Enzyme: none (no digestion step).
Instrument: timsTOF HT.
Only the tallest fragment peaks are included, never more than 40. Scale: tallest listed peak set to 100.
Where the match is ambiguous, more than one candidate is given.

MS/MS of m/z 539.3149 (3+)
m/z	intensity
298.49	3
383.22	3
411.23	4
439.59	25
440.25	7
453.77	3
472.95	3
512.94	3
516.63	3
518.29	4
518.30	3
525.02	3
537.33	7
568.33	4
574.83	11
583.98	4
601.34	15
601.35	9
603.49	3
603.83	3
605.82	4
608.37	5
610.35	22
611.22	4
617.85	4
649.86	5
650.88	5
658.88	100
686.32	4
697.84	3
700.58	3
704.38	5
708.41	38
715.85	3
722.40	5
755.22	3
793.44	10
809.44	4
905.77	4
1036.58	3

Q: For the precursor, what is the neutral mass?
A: It comes to 1614.923 Da, via (m/z − 1.00728) × 3.

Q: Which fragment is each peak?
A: 658.88 is y12++, 708.41 is y13++, 439.59 is y12+++, 610.35 is y11++, 601.34 is y11-H2O++, 574.83 is y10++, 793.44 is y7, 537.33 is y4, 722.40 is y6, 608.37 is y5, 649.86 is y12-H2O++, 518.29 is y9++, 411.23 is int(PALE), 453.77 is y8++

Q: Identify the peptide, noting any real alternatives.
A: SIVPALEIANAHRKP (prob. 99%)